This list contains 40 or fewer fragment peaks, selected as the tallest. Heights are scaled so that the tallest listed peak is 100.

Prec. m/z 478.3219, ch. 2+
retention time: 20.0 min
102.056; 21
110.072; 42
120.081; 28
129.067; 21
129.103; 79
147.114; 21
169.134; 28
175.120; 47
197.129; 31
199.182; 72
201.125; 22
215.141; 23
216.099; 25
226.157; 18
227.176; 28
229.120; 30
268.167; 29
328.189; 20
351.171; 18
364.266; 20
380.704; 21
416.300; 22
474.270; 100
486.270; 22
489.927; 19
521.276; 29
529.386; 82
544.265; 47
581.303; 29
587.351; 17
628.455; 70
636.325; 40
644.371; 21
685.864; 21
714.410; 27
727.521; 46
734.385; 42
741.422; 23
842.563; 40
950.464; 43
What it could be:
#1 LDVVLLKR, secure, 99%
Modifications: none
Precursor mass error: +6.9 ppm
Bond coverage: 5 of 7
Protein's organism: Acididesulfobacillus acetoxydans
Residues whose order the peaks leave open: L1-D2, L6-K7
Peaks accounted for: [(175.120, "y1"), (201.125, "a2"), (229.120, "b2"), (328.189, "b3"), (364.266, "y6++"), (416.300, "y3"), (529.386, "y4"), (628.455, "y5"), (727.521, "y6")]

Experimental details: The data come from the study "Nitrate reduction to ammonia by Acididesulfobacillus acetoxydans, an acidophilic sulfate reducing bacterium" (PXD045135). Organism: Acididesulfobacillus acetoxydans. Recorded for this sample: strain: DSM 29876; material: cells; medium: anoxic basal medium with glycerol and yeast extract; time: mid-exponential phase; treatment: nitrate as electron acceptor (20 mM nitrate). The protease here was trypsin. Run on Orbitrap Exploris 480, fragmented with HCD.